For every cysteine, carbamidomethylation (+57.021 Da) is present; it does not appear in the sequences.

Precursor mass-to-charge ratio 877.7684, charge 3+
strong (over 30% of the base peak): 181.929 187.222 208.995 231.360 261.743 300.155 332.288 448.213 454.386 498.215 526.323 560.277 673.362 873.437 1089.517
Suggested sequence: AVELLSEVVQNCSLSEAEIEQQR
Assignment confidence: 90%
Next best: none
PTMs: only the fixed ones
Molecular formula: C109H183N31O42S
Monoisotopic mass: 2630.2858 Da
Precursor error: -0.9 ppm
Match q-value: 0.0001
Source protein: Mitochondrial-processing peptidase subunit beta (UQCRC1, A0A671VLZ9)
Location: 213-235
Species: Sparus aurata
Measured neutral mass: 2630.283 Da
Ions assigned: 1089.517 y9; 560.277 y4; 300.155 b3; 673.362 y5; 873.437 y7; 526.323 b5

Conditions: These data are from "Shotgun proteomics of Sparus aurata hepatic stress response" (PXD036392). Derived from Sparus aurata. Conditions of this sample: material: liver; trial: overcrowding; time: 54 days. Peptides were produced with trypsin as the protease. Spectra from Q Exactive.